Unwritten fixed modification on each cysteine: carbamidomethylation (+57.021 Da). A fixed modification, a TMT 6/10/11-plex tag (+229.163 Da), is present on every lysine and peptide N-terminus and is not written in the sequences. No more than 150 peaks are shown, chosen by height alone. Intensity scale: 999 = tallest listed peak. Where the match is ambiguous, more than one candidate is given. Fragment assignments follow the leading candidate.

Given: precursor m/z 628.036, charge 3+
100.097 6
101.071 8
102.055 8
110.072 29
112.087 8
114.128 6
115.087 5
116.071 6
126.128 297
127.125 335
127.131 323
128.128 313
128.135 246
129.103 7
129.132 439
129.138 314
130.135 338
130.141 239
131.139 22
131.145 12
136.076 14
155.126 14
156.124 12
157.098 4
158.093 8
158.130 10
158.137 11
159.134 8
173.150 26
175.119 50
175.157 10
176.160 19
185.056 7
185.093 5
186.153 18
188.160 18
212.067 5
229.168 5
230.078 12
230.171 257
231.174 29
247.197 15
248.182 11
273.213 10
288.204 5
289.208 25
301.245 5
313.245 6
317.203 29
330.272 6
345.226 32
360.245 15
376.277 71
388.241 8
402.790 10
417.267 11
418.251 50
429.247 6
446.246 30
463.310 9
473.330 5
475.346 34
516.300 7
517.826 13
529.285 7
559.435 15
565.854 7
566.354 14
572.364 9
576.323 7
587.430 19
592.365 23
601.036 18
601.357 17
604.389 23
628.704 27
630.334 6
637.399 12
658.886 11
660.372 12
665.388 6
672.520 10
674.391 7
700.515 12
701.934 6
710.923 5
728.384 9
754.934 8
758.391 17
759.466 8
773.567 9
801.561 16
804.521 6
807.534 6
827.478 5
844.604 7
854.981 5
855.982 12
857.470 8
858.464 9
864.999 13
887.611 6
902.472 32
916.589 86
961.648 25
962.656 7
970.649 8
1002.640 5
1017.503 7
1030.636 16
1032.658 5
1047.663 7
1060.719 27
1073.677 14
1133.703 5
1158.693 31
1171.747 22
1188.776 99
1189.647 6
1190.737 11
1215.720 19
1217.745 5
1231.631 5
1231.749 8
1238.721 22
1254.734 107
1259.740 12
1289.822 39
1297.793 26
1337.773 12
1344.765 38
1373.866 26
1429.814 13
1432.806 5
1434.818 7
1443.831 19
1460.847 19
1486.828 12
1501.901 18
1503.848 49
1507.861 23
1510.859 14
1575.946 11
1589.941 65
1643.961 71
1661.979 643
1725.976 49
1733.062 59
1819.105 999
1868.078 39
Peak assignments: 376.277 = y1 +K, 475.346 = y2 +V, 604.389 = y3 +E, 961.648 = y4 +K, 1060.719 = y5 +V, 1188.776 = y6 +Q, 1289.822 = y7 +T, 317.203 = b1 +S, 446.246 = b2 +E, 1171.747 = y6-NH3, 1501.901 = y9-CH4SO, 529.285 = b3-CH4SO, 630.334 = b4-CH4SO, 758.391 = b5-CH4SO, 289.208 = a1, 418.251 = a2, 101.071 = Imm-Q, 102.055 = Imm-E, 230.171 = intact tag, 126.128 = reporter ion, 127.125 = reporter ion, 127.131 = reporter ion, 128.128 = reporter ion, 128.135 = reporter ion, 129.132 = reporter ion, 129.138 = reporter ion, 130.135 = reporter ion, 130.141 = reporter ion, 131.139 = reporter ion, 131.145 = reporter ion, 231.174 = intact tag 13C, 962.656 = y4 13C
Sequence: SEM[+15.9949]TQVKEVK (fairly confident)
Elemental formula: C73[13C]12H147N16[15N]3O25S; Calculated mass: 1881.0850 Da; Matched intensity: 52%; Bond coverage: 9 of 9; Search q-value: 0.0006; Precursor neutral mass: 1881.086 Da

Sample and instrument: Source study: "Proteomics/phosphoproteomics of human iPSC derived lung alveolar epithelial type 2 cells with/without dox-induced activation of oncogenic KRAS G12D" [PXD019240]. Organism(s): Homo sapiens. Digestion was done with trypsin. Mass spectrometer: Q Exactive HF-X. These are deconvoluted peaks, so an ion of higher charge, the precursor included, can appear at its 1+ m/z.